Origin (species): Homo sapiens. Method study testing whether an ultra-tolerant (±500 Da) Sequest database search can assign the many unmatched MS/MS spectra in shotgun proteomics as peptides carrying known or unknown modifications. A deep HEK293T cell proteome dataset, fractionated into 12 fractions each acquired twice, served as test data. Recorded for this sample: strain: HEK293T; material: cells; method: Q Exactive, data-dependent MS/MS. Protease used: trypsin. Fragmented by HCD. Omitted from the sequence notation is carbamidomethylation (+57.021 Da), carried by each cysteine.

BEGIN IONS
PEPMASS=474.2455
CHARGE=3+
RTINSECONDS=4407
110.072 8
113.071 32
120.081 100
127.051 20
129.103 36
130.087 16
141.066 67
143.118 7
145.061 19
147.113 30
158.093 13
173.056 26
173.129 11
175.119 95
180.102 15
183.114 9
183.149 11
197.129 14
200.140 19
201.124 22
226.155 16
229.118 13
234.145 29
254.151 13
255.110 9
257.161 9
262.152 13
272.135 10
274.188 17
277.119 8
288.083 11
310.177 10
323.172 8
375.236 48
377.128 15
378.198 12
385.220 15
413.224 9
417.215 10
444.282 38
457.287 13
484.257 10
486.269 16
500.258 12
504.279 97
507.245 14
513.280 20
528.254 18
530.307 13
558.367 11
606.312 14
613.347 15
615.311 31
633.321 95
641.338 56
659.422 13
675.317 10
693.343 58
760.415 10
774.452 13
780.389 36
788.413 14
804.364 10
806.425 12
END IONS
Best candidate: IDRQQFEETVR
Estimated probability: 99%
Modifications: none
Calculated mass: 1419.7106 Da
Taxon: Homo sapiens
Residues the ladder does not order: I1-D2
Fragment matches: {"175.119": "y1", "274.188": "y2", "375.236": "y3", "504.279": "y4", "633.321": "y5", "780.389": "y6", "229.118": "b2", "385.220": "b3", "513.280": "b4", "641.338": "b5", "788.413": "b6", "158.093": "y1-NH3", "257.161": "y2-NH3", "486.269": "y4-H2O", "615.311": "y5-H2O", "201.124": "a2", "613.347": "a5", "760.415": "a6", "272.135": "int. DR", "277.119": "int. FE", "413.224": "int. RQQ", "528.254": "int. DRQQ", "120.081": "F immonium"}